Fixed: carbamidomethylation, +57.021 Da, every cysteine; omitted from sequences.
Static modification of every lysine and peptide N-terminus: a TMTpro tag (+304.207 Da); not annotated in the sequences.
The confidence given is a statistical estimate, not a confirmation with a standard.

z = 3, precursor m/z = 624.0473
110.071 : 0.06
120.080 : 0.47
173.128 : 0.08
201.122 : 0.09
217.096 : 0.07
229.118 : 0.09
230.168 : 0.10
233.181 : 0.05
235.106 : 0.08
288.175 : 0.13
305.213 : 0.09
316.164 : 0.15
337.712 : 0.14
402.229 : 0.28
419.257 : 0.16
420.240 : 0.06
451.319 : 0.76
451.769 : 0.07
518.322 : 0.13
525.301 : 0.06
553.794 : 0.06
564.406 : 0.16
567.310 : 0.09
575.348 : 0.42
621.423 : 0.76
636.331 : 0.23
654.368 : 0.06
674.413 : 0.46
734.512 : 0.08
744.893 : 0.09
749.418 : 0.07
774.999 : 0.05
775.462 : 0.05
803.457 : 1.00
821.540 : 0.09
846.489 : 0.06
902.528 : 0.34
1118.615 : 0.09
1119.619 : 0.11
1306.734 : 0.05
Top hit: NVGVEVFSLGIK (almost certain)
Modified residues: only the fixed ones
Molecular formula: C74[13C]14H146N16[15N]4O23
Monoisotopic mass: 1869.1221 Da
Bonds covered: 11 of 11
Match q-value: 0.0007
From protein: Collagen alpha-1(XII) chain (COL12A1, Q99715)
Location: 266-277
Protein's organism: Homo sapiens
Measured neutral mass: 1869.120 Da
Ion assignments: b(5) = 803.457, y(1) = 451.319, y(3) = 621.423, immonium F = 120.080, b(4) = 674.413, b(3) = 575.348, b(6) = 902.528, b(1) = 419.257, y(2) = 564.406, b(2) = 518.322, b(8)-NH3 = 1119.619, b(8)-H2O = 1118.615, internal SL = 201.122, y(5) = 821.540, internal VE = 229.118, tag ion = 305.213, y(4) = 734.512, internal SL-CO = 173.128, internal FS = 235.106, internal FS-H2O = 217.096, a(5) = 775.462, b(10) = 1306.734

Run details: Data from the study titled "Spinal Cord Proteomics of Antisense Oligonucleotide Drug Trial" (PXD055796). The origin of the sample is Homo sapiens. Conditions of this sample: run type: fraction series; material: spinal cord tissue; extract: high-pH reversed-phase peptide fraction; fraction: 24. Protein digestion was performed with trypsin. Instrument = Orbitrap Astral; fragmentation = HCD.